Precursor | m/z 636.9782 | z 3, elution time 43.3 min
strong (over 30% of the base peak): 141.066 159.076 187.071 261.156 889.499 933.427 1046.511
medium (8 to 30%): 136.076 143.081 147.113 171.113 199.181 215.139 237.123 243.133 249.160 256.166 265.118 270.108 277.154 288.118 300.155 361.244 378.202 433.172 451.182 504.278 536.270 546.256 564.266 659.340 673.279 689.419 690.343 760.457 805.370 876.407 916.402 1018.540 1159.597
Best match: GEIGETYLIGADGEKDNK
Chance of being right: 0.99
Close rivals: nothing close
Modifications: none
Elemental formula: C81H129N21O32
Calculated mass: 1907.9113 Da
Matched intensity: 71%
Backbone bonds with an ion: 11 of 17
Residues the ladder does not order: G1-E2, G4-Y7, G13-E14, K15-D16
Peak labels: [(136.076, "immonium Y"), (147.113, "y1"), (159.076, "a2"), (171.113, "int. IG"), (187.071, "b2"), (215.139, "int. EI-CO"), (237.123, "int. TY-CO"), (243.133, "int. EI"), (249.160, "int. YL-CO"), (261.156, "y2"), (265.118, "int. TY"), (270.108, "int. GET-H2O"), (277.154, "int. YL"), (288.118, "int. GET"), (300.155, "b3"), (378.202, "int. TYL"), (451.182, "int. GETY"), (504.278, "y4"), (690.343, "y6"), (805.370, "y7"), (876.407, "y8"), (916.402, "y9-NH3"), (933.427, "y9"), (1046.511, "y10"), (1159.597, "y11")]
Probably co-isolated: AALEEAGATVTLK [z=2] - b2 143.081, b3 256.166, y3 361.244, y7 689.419, y8 760.457, y9 889.499, y10 1018.540

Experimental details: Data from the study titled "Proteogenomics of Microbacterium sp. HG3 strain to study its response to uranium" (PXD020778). Sample organism: Microbacterium sp. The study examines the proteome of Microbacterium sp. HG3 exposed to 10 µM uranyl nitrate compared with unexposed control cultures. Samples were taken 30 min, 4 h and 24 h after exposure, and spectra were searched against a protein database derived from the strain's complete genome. The proteins underwent trypsin digestion. The data come from Q Exactive HF.